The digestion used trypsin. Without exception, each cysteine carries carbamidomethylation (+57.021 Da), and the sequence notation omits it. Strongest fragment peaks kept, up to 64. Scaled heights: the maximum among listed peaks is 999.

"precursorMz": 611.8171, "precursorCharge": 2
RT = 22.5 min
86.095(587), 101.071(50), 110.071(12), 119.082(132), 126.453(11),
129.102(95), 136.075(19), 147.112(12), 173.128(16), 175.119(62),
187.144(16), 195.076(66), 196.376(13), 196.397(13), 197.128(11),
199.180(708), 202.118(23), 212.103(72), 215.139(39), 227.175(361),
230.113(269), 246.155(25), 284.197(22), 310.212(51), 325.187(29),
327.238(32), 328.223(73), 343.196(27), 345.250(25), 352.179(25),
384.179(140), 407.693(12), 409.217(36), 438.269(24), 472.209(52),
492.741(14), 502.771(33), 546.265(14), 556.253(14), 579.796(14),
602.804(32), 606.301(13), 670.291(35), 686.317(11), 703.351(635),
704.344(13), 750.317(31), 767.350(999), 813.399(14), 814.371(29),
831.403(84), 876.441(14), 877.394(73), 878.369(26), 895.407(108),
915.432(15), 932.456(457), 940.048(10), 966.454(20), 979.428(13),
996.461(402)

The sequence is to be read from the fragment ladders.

Precursor record: m/z 611.8171 | charge 2+ | neutral mass 1221.620 Da.

In the y series, reading runs from the C-terminus and begins at water plus a proton (19.018):
y1 175.119: +156.101 = R
y2 246.155: +71.036 = A
y3 409.217: +163.062 = Y
y4 556.253: +147.036 = M(+15.99)
y5 670.291: +114.038 = N
y6 767.350: +97.059 = P
y7 895.407: +128.057 = Q
y8 996.461: +101.054 = T
End of the y ladder to MH+: 226.17 = a gap consistent with L/I + L/I

Here is the b series, read from the N-terminus and starting from a proton (1.007):
b2 227.175: +226.168 = a gap consistent with L/I + L/I
b3 328.223: +101.048 = T

What the steps support is <226.168>TQPNM(ox)YAR; they leave the rest open.

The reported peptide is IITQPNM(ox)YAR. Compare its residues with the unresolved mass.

- II: calculated 226.168, observed 226.168
The whole peptide comes to 1221.618 Da, against 1221.620 measured.

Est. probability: 99%
Peak assignments: imm L/I (86.10), imm Q (101.07), imm Y (136.08), y(1) (175.12), int IT-CO (187.14), int IT-H2O (197.13), a(2) (199.18), int TQ-CO (202.12), int PN (212.10), int IT (215.14), b(2) (227.18), int TQ (230.11), y(2) (246.16), b(3)-H2O (310.21), int ITQ-H2O (325.19), b(3) (328.22), int ITQ (343.20), y(6)-CH4SO 2+ (352.18), y(6) 2+ (384.18), y(3) (409.22), b(4)-H2O (438.27), y(9)-H2O 2+ (546.27), y(4) (556.25), prec-H2O 2+ (602.80), y(5)-CH4SO (606.30), y(5) (670.29), y(6)-CH4SO (703.35), y(6)-NH3 (750.32), y(6) (767.35), y(7) (895.41), y(8)-CH4SO (932.46), y(8)-NH3 (979.43), y(8) (996.46)